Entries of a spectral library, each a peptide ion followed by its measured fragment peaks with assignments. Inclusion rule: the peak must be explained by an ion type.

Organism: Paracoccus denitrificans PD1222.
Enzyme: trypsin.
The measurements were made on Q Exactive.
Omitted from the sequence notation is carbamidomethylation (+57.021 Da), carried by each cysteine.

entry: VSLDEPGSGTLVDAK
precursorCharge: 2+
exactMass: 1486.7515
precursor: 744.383
mass_to_charge: [944.505,245.077,187.108,316.150,415.219,229.118,282.181,201.124,847.456,218.150,333.177,1188.582,445.194,159.113,703.400,432.249,472.757,147.113,926.488,516.266,358.161,1055.530,129.102,544.261,169.097,513.264,526.251,790.427,397.210,130.086,545.328]
ab: [999,257,255,243,184,172,158,146,146,133,122,118,118,106,89,85,77,75,73,70,67,55,49,48,46,41,28,27,27,26,21]
assignment: ["y10","int. DE","b2","y3-NH3","b4","int. LD","b3-H2O","y2-NH3","y9","y2","y3","y12","int. SLDE","a2","y7","y4","y10^2+","y1","y10-H2O","a5","int. LDE","y11-H2O","y1-H2O","b5","b2-H2O","int. PGSGTL","b5-H2O","y8","b4-H2O","y1-NH3","y5"]
P(correct): 0.99

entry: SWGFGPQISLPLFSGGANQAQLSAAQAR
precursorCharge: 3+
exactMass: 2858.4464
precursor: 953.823
mass_to_charge: [603.322,915.501,844.463,716.404,445.252,516.290,1429.719,1157.598,1043.558,374.216,331.141,1073.537,1055.529,274.119,873.425,211.144,226.119,246.156,283.141,960.470,1342.679,855.412,243.109,339.203,827.433,1576.786,1228.655,893.964,517.219,246.124,358.214,760.345,1283.679,1285.656,1026.529,1140.587,985.500]
ab: [999,848,807,693,462,322,268,264,264,258,249,236,234,229,225,224,217,207,201,186,170,162,159,145,144,141,135,135,132,74,72,71,65,56,55,54,54]
assignment: ["y6","y9","y8","y7","y4","y5","y15","y11","y10","y3","b3","b10","b10-H2O","b2","b8","int. LP","int. PQ","y2","int. GPQ","b9","y14","b8-H2O","int. NQ","int. PQI","y8-NH3","y16","y12","y18^2+","b5-H2O","a2","int. PLF","b7","b12","y13","y10-NH3","y11-NH3","y20-NH3^2+"]
P(correct): 0.99

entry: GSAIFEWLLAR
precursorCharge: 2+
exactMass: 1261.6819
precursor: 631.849
mass_to_charge: [934.515,198.088,216.098,658.404,787.448,175.119,120.081,301.187,246.156,359.240,157.134,472.324,1047.593,159.092,277.119,329.182,249.124,233.165,261.159,185.129,463.201,145.061,102.055,311.173,576.284]
ab: [999,727,468,393,367,267,262,257,221,216,141,129,99,90,87,80,46,39,37,36,36,34,34,30,30]
assignment: ["y7","b3-H2O","b3","y5","y6","y1","imm F","a4","y2","y3","int. AI-CO","y4","y8","imm W","int. FE","b4","int. FE-CO","int. IF-CO","int. IF","int. AI","int. FEW","b2","imm E","b4-H2O","int. IFEW"]
P(correct): 0.99

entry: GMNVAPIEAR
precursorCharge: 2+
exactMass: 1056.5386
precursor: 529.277
mass_to_charge: [585.336,656.373,303.113,86.097,175.119,102.056,87.056,189.070,161.075,246.156,755.443,869.486,374.188,104.053,84.045,402.180,112.087]
ab: [999,928,599,593,492,434,344,319,294,289,194,180,162,133,124,97,84]
assignment: ["y5","y6","b3","imm L/I","y1","imm E","imm N","b2","a2","y2","y7","y8","a4","imm M","imm E-H2O","b4","imm R-NH3"]
P(correct): 0.99

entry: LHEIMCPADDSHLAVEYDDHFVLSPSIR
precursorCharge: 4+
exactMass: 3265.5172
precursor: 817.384
mass_to_charge: [251.151,380.194,771.473,672.405,918.541,559.321,1242.104,874.438,789.371,472.289,784.348,493.279,828.399,882.078,930.981,243.134,585.818,292.079,528.305,789.121,624.319,1106.470,267.109,1055.602,881.742,225.098,703.794,1269.519,838.920,362.182,999.508,724.860,253.093,1747.875,1043.028,1577.760,1158.051,374.176,1676.827,1067.474,1006.140,925.424,694.791,405.162]
ab: [999,599,528,496,399,309,277,219,195,174,170,166,160,154,126,120,99,97,97,92,86,84,83,71,68,67,67,64,63,62,61,60,58,54,53,52,52,51,48,48,46,46,46,46]
assignment: ["b2","b3","y7","y6","y8","y5","y22^2+","y15^2+","y27^4+ 13C","y4","b6","b4","y22^3+","y23^3+ 13C","y16^2+","int. EI","y10^2+","int. MC","y9^2+","y27^4+","b5","b19^2+","int. HE","y9","y23^3+","int. SH","b12^2+","b11","y14^2+","b3-H2O","y17^2+","y12^2+","int. DH","y15","y18^2+","y13","y20^2+","int. EIM","y14","b9","y26^3+","y24^3+","b12-H2O^2+","int. IMC"]
P(correct): 0.99